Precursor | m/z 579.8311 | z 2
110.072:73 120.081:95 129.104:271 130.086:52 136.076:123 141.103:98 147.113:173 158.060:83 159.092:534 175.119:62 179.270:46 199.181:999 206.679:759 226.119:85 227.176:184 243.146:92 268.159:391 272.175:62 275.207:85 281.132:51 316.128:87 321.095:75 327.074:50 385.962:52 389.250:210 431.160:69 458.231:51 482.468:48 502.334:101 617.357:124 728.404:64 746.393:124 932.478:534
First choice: IIWEDINKK
Chance of being right: 99%
Chemical formula: C54H87N13O15; Monoisotopic mass: 1157.6445 Da; Share of listed intensity explained: 58%; Bond coverage: 7 of 8; Protein's organism: Pyrococcus furiosus
Labelled peaks:
- y1-NH3+, 130.09
- y1+, 147.11
- immonium W, 159.09
- a2+, 199.18
- b2+, 227.18
- internal-NK, 243.15
- y2+, 275.21
- internal-WE, 316.13
- y3+, 389.25
- y7-NH3++, 458.23
- y4+, 502.33
- y5+, 617.36
- y6-H2O+, 728.40
- y6+, 746.39
- y7+, 932.48

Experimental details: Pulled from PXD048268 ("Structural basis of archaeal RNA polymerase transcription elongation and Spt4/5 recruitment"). The sample comes from Pyrococcus furiosus. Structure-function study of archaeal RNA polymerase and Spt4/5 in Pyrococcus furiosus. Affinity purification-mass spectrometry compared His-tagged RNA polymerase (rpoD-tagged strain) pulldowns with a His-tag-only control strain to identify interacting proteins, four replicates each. Digestion of the proteins employed trypsin. The instrument in this experiment was Q Exactive HF.